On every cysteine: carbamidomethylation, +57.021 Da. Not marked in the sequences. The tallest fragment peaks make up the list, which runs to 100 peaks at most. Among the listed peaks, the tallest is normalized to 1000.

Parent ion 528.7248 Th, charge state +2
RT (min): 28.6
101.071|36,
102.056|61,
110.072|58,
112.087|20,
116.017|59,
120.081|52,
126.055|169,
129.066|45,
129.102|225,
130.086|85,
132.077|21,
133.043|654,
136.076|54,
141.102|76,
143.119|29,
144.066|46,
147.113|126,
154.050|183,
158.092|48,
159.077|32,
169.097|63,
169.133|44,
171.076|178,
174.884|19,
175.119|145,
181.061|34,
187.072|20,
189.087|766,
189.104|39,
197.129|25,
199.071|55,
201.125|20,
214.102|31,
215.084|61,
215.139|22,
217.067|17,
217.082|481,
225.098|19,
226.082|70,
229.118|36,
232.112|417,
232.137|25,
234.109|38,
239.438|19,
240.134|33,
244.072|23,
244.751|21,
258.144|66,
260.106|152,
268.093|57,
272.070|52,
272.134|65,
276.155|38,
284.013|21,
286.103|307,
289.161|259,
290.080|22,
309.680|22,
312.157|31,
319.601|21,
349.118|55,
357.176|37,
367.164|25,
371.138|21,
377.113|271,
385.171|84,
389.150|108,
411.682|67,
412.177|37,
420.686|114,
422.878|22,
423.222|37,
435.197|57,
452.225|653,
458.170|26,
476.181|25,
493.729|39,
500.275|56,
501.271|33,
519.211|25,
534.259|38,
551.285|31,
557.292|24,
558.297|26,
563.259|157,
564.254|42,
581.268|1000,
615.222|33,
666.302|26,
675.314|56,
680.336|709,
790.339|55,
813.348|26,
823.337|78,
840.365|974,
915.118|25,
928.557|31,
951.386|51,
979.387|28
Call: SECVEYGGR 0.99
Elemental formula: C42H65N13O17S; Share of listed intensity explained: 69%; Bond coverage: 6 of 8; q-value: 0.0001; Source protein: UDP-N-acetylglucosamine transferase subunit ALG13 (Alg13, Q9D8C3); Observed mass: 1055.435 Da; Residues the ladder does not order: S1-E2
Interpreted peaks: 102.056 = E immonium, 112.087 = R-NH3 immonium, 133.043 = C(cam) immonium, 136.076 = Y immonium, 158.092 = y1-NH3, 175.119 = y1, 189.087 = a2, 199.071 = b2-H2O, 201.125 = internal VE-CO, 217.082 = b2, 229.118 = internal VE, 232.112 = internal CV-CO, 260.106 = internal CV, 272.070 = internal EC-H2O, 272.134 = y3-NH3, 289.161 = y3, 290.080 = internal EC, 349.118 = a3, 371.138 = internal ECV-H2O, 377.113 = b3, 389.150 = internal ECV, 411.682 = y7-H2O²⁺, 412.177 = y7-NH3²⁺, 420.686 = y7²⁺, 435.197 = y4-NH3, 452.225 = y4, 458.170 = b4-H2O, 476.181 = b4, 563.259 = y5-H2O, 581.268 = y5, 680.336 = y6, 823.337 = y7-NH3, 840.365 = y7

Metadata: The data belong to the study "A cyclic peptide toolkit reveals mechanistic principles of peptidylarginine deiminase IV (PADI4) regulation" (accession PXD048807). Sample species: Mus musculus. Sample conditions: strain: E14 mouse embryonic stem cells; material: cell lysate; genotype: stable expression of human PADI4; extract: cyclic peptide pull-down. The proteins underwent trypsin digestion. MS2 spectra: HCD, acquired on Q Exactive.